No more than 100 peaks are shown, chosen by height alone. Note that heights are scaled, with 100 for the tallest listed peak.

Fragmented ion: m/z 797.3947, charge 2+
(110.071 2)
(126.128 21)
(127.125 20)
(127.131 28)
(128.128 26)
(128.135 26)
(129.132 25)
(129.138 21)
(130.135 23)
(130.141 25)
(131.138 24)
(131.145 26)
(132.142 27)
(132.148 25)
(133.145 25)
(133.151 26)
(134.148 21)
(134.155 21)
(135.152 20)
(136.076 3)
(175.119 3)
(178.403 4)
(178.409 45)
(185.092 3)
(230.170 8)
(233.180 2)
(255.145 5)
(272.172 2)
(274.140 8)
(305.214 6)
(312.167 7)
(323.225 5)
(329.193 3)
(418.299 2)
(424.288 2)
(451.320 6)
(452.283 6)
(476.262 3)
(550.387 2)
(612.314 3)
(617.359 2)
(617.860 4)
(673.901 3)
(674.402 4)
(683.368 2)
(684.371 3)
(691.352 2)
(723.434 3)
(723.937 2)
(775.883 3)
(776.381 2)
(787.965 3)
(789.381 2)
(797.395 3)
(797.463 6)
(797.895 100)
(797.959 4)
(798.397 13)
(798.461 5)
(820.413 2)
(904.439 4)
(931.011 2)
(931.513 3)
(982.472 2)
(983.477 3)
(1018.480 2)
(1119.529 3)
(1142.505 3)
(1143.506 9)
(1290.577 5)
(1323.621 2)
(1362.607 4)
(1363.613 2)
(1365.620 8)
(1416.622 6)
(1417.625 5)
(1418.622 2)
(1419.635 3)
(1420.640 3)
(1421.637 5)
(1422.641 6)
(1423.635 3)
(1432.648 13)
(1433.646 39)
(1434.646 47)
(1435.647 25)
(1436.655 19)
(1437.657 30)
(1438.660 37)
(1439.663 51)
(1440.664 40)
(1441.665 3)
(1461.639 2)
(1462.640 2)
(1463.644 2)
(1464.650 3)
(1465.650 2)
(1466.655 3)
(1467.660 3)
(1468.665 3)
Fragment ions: y1 (175.119), y2 (272.172), y3 (329.193), y4 (476.262), y6 (691.352), y8 (982.472), y9 (1142.505), b1 (452.283), b2 (612.314), y2-17 (255.145), y3-17 (312.167), a1 (424.288), p^2+ (797.395), immonium Y (136.076), intact tag (305.214), reporter ion (126.128), reporter ion (127.125), reporter ion (127.131), reporter ion (128.128), reporter ion (128.135), reporter ion (129.132), reporter ion (129.138), reporter ion (130.135), reporter ion (130.141), reporter ion (131.138), reporter ion (131.145), reporter ion (132.142), reporter ion (132.148), reporter ion (133.145), reporter ion (133.151), reporter ion (134.148), reporter ion (134.155), reporter ion (135.152), y8 13C (983.477)
Peptide call: [TMTpro]-FC[Carbamidomethyl]YQNTFGPR
Confidence: strong, 90%
Other candidates: n/a
Modifications: a TMTpro tag on the N-terminus and carbamidomethylation on C2 | Error: +1.1 ppm | Share of listed intensity explained: 43% | Bond coverage: 7 of 9 | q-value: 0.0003 | Protein match: Zinc finger protein with KRAB and SCAN domains 1 (ZKSCAN1, P17029) | Position in protein: 62-71

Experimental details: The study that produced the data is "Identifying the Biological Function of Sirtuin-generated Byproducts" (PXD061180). The sample analysed here came from Homo sapiens. Protease: trypsin. Mass spectrometer Orbitrap Fusion Lumos, fragmentation HCD.